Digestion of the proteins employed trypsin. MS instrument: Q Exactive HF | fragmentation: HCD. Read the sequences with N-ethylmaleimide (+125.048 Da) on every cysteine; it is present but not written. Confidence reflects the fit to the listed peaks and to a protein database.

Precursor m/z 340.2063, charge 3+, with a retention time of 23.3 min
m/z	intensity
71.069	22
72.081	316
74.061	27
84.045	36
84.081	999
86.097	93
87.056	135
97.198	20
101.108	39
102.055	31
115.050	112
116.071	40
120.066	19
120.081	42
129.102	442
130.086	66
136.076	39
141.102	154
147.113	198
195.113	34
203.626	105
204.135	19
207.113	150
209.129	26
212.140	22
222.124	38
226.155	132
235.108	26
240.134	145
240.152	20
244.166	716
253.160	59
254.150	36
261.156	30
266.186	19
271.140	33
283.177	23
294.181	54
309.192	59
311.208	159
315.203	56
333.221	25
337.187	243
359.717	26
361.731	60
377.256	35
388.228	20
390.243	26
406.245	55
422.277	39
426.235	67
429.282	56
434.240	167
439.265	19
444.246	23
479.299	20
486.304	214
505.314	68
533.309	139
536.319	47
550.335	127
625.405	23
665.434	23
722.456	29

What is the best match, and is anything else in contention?
[Gln->pyro-Glu]-QKPPVK[GG]PK (99%)

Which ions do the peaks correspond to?
72.081 Imm-V, 74.061 y1^2, 84.045 a1, 84.081 Imm-K-NH3, 101.108 Imm-K, 129.102 y1-H2O, 130.086 y1-NH3, 147.113 y1, 212.140 a2, 222.124 b2-H2O, 226.155 y2-H2O, 240.134 b2, 244.166 y2, 294.181 PPV internal, 309.192 a3, 337.187 b3, 388.228 b6^2, 390.243 y6^2, 406.245 a4, 422.277 KPPV internal, 434.240 b4, 439.265 PVK[GG] internal, 486.304 y3, 505.314 a5, 533.309 b5, 536.319 PPVK[GG] internal

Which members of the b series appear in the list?
b2, b3, b4, b5 and b6.

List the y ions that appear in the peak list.
y1, y2, y3 and y6.

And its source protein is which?
Aminopeptidase-like protein AC3.5 (AC3.5, Q17405), residues 63 to 70.

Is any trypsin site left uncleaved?
Zero missed sites.